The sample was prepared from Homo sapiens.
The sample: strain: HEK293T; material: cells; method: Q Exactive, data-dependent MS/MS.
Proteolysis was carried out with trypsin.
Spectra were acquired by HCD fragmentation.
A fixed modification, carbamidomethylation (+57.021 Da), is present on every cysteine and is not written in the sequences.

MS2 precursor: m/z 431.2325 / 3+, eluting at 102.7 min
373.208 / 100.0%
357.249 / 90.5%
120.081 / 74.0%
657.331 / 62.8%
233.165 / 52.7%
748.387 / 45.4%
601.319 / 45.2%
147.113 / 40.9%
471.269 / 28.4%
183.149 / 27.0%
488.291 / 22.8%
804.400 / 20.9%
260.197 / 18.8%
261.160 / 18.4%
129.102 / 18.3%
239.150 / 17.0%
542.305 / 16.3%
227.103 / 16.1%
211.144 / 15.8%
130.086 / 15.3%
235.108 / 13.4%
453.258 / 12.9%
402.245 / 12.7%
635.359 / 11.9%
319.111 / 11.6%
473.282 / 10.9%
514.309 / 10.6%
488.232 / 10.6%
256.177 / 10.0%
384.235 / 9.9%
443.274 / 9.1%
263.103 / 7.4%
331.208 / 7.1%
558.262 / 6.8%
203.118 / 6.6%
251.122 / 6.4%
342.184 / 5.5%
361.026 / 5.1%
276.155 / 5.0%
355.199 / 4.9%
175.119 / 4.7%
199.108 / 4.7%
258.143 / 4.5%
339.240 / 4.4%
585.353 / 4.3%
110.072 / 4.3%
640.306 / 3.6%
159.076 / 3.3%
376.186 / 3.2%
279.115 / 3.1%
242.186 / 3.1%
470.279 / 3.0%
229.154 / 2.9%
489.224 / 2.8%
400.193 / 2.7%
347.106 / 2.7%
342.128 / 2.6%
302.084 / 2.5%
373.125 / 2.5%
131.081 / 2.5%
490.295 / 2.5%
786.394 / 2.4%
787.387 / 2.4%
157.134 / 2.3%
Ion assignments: 147.113 -> y1, 260.197 -> y2, 357.249 -> y3, 488.291 -> y4, 635.359 -> y5, 256.177 -> b2, 384.235 -> b3, 471.269 -> b4, 542.305 -> b5, 657.331 -> b6, 804.400 -> b7, 129.102 -> y1-H2O, 130.086 -> y1-NH3, 242.186 -> y2-H2O, 339.240 -> y3-H2O, 470.279 -> y4-H2O, 239.150 -> b2-NH3, 120.081 -> b2-NH3++, 453.258 -> b4-H2O, 640.306 -> b6-NH3, 786.394 -> b7-H2O, 443.274 -> a4, 514.309 -> a5, 131.081 -> int SA-CO, 159.076 -> int SA, 183.149 -> int PL-CO, 211.144 -> int PL, 235.108 -> int DF-CO, 251.122 -> int FM-CO, 263.103 -> int DF, 279.115 -> int FM, 342.184 -> int MPL
Call: VRQSADFMPLK
Confidence: confident
Formula: C57H94N16O16S
Cleavages seen: 9 of 10
Protein: Atypical kinase COQ8A, mitochondrial (COQ8A, Q8NI60)
Protein positions: 300-310
Neutral mass: 1290.676 Da
Order not shown by the fragments: V1-R2